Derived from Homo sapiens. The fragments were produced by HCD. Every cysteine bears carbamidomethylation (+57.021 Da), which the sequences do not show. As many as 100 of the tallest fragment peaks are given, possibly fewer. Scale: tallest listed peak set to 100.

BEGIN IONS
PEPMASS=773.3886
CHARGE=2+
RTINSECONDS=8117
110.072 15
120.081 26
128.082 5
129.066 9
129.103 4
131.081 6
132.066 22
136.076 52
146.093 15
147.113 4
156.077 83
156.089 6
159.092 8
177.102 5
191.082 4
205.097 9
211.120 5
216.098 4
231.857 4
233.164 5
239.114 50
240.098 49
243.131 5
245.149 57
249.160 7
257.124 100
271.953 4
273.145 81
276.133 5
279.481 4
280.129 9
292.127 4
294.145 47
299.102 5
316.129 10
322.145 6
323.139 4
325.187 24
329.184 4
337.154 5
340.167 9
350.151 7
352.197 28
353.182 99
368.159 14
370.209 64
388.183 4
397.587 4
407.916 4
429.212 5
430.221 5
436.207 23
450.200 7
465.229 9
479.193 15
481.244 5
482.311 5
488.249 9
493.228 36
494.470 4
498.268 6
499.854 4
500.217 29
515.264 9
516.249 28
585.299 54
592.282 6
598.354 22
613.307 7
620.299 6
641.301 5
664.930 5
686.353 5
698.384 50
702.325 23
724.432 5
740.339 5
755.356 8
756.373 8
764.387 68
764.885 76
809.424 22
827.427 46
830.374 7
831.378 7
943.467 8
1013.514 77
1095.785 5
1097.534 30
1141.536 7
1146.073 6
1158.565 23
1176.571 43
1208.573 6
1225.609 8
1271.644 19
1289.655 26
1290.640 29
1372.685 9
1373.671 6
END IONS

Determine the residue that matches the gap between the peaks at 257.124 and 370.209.
Gap 113.085: leucine or isoleucine (L/I), residue mass 113.084.

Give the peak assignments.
{"y1 +H": 156.077, "y4 +QLT": 498.268, "y5 +S": 585.299, "y6 +L": 698.384, "y7 +E": 827.427, "y8 +W": 1013.514, "b2 +QQ": 257.124, "b3 +L": 370.209, "b9": 1176.571, "b10 +L": 1289.655, "y4-NH3": 481.244, "b2-H2O": 239.114, "b2-NH3": 240.098, "b3-H2O": 352.197, "b3-NH3": 353.182, "b4-H2O": 515.264, "b4-NH3": 516.249, "b5-NH3": 702.325, "b7-H2O": 943.467, "b9-H2O": 1158.565, "b10-H2O": 1271.644, "b11-H2O": 1372.685, "b11-NH3": 1373.671, "prec-H2O(2+)": 764.387, "internal SQ": 216.098, "internal WE": 316.129, "internal LSQ": 329.184, "internal YW": 350.151, "internal WEL": 429.212, "internal YWE": 479.193, "immonium H": 110.072, "immonium Y": 136.076, "immonium W": 159.092, "prec-H2O(2+) 13C": 764.885}

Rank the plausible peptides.
QQLYWELSQLTH
Chance of being right: 99%

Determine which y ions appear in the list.
y1, y4, y5, y6, y7 and y8.

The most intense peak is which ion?
At m/z 257.124 the ion is b2, which denotes the first 2 residues (QQ), charge 1+.

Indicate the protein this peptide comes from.
Mucin-16 (MUC16, Q8WXI7), residues 13253 to 13264.

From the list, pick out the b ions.
b2, b3, b9 and b10.